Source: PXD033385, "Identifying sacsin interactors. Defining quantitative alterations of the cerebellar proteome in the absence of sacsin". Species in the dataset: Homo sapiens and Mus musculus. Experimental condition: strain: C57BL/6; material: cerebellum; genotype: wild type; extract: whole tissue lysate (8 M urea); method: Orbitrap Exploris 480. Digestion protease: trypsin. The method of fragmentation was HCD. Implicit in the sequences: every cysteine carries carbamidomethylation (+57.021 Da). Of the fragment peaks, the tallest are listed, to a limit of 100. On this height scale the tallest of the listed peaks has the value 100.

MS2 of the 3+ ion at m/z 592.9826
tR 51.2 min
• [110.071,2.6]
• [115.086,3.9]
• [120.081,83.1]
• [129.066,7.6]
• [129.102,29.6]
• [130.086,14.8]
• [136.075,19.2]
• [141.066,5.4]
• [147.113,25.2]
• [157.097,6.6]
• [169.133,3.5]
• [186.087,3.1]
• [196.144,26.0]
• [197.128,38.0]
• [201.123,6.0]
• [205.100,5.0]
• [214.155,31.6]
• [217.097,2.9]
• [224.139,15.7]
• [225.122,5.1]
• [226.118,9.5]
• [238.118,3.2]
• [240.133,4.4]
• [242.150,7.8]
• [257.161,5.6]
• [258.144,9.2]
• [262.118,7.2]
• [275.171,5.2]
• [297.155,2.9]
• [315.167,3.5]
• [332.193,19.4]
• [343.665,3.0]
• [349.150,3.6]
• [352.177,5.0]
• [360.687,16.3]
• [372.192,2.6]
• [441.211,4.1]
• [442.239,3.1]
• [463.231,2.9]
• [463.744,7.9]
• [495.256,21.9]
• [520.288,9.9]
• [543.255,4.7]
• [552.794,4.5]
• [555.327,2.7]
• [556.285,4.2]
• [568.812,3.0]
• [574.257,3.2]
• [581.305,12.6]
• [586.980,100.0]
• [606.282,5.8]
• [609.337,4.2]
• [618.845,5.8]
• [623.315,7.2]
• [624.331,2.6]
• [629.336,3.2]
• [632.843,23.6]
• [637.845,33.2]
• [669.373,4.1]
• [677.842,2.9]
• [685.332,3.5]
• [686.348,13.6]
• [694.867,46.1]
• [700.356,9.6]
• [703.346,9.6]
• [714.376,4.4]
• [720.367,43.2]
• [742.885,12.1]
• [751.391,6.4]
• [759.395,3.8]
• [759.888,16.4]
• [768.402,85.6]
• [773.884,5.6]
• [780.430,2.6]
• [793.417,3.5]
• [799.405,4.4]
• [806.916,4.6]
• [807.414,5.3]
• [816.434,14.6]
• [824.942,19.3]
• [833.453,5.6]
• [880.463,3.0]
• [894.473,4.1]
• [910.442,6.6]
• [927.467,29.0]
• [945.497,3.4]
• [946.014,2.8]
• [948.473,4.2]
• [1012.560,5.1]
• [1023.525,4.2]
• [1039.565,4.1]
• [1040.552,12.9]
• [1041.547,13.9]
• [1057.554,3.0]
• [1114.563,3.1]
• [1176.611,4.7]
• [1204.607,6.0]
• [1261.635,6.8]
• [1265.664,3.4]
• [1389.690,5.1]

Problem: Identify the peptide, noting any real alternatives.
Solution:
- QLFNGLRDLPQYGQK 0.99

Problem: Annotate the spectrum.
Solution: 147.11 y1 | 275.17 y2 | 332.19 y3 | 495.26 y4 | 623.32 y5 | 720.37 y6 | 360.69 y6++ | 833.45 y7 | 948.47 y8 | 552.79 y9++ | 609.34 y10++ | 637.85 y11++ | 694.87 y12++ | 768.40 y13++ | 824.94 y14++ | 242.15 b2 | 129.10 y1-H2O | 130.09 y1-NH3 | 257.16 y2-H2O | 258.14 y2-NH3 | 315.17 y3-NH3 | 606.28 y5-NH3 | 703.35 y6-NH3 | 352.18 y6-NH3++ | 629.34 y11-NH3++ | 686.35 y12-NH3++ | 759.40 y13-H2O++ | 759.89 y13-NH3++ | 224.14 b2-H2O | 225.12 b2-NH3 | 372.19 b3-NH3 | 543.26 b5-NH3 | 927.47 b8-NH3 | 463.74 b8-H2O++ | 1039.57 b9-H2O | 1040.55 b9-NH3 | 520.29 b9-H2O++ | 568.81 b10-H2O++ | 1265.66 b11-NH3 | 632.84 b11-H2O++ | 714.38 b12-H2O++ | 742.89 b13-H2O++ | 806.92 b14-H2O++ | 807.41 b14-NH3++ | 214.16 a2 | 586.98 precursor-H2O+++ | 186.09 internal GQ | 226.12 internal PQ | 262.12 internal FN | 349.15 internal QYG | 442.24 internal GLRD | 574.26 internal PQYGQ | 120.08 imm F | 136.08 imm Y | 1041.55 b9-NH3 M+1

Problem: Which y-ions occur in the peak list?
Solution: y1, y2, y3, y4, y5, y6, y7, y8, y9, y10, y11, y12, y13 and y14.

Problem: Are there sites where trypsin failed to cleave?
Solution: The number of missed sites is 1: after R7.

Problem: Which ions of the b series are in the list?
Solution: b2.

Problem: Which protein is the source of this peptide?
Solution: Protein SCAI (SCAI, Q8N9R8, Homo sapiens), residues 71 to 85; the same sequence is also encoded elsewhere (other genes: 1).